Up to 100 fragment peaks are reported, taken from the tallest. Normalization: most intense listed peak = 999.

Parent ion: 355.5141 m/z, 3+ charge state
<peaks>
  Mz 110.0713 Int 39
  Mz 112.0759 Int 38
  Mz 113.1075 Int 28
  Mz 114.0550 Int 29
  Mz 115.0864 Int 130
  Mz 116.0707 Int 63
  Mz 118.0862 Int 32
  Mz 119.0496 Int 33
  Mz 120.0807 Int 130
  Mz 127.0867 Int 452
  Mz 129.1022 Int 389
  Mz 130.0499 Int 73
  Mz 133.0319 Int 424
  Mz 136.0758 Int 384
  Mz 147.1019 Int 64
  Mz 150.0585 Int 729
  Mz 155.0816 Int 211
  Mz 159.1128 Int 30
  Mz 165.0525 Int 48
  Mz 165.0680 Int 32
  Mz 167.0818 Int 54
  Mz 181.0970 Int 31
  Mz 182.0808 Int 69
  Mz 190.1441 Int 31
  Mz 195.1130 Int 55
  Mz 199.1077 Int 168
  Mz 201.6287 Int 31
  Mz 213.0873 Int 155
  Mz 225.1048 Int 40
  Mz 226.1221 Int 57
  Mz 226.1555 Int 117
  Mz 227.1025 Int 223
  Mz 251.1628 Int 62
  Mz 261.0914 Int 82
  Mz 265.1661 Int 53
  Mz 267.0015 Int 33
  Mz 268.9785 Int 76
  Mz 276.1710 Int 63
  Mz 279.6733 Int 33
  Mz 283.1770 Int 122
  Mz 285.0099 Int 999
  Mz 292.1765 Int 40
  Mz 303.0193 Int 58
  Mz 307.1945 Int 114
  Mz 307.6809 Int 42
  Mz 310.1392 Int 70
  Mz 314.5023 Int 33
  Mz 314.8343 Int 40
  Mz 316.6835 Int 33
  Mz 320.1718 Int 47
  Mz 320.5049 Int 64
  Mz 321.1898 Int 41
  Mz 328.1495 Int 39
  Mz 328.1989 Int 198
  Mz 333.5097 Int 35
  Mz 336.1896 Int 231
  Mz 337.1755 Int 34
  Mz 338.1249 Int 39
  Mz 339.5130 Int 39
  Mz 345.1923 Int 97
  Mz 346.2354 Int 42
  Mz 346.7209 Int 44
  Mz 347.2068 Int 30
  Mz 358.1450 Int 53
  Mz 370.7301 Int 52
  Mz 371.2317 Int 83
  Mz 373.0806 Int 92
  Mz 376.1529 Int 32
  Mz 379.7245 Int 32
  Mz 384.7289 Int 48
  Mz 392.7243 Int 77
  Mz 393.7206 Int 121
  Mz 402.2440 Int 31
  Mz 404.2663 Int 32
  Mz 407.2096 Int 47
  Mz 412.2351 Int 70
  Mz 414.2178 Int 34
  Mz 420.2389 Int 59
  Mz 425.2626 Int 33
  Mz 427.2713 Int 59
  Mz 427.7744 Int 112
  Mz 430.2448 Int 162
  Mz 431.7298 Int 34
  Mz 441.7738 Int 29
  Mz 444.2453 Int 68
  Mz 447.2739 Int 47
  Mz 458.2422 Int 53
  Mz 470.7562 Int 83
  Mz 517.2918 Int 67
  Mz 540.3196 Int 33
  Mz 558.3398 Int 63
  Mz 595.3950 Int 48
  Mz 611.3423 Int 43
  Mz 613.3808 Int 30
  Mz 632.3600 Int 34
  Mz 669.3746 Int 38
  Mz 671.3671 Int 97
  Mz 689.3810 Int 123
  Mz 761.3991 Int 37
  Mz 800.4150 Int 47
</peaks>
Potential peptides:
* GPKFKMPEM [very high]
Mods: none; Mass error: +0.9 ppm; Bond coverage: 7 of 8; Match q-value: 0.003; Protein match: Neuroblast differentiation-associated protein AHNAK (AHNAK, Q09666); Protein's organism: Homo sapiens; Precursor neutral mass: 1063.520 Da; Residues whose order the peaks leave open: G1-P2
Annotation:
m/z 150.0585: y1
m/z 127.0867: a2
m/z 336.1896: b6-H2O²⁺
m/z 155.0816: b2
m/z 430.2448: b4
m/z 120.0807: F immonium
m/z 689.3810: b6
m/z 283.1770: b3
m/z 393.7206: b7²⁺
m/z 345.1923: b6²⁺
m/z 671.3671: b6-H2O
m/z 261.0914: y2-H2O
m/z 412.2351: b4-H2O
m/z 558.3398: b5
m/z 265.1661: b3-H2O
m/z 458.2422: b8²⁺
m/z 358.1450: y3-H2O
m/z 407.2096: internal-FKM
m/z 632.3600: internal-PKFKM
m/z 279.6733: b5²⁺
m/z 376.1529: y3
m/z 404.2663: internal-KFK

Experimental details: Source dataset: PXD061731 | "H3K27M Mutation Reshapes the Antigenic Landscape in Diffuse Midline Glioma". Derived from Homo sapiens. Recorded for this sample: strain: BT245; material: cells; genotype: H3K27M knockout (mutant H3F3A allele disrupted); health: diffuse midline glioma, H3K27-altered; treatment: untreated; medium: tumour stem medium; extract: HLA class I immunoprecipitation (W6/32). Digestion enzyme: none used. For these measurements the instrument was Orbitrap Exploris 480 and fragmentation was done by HCD.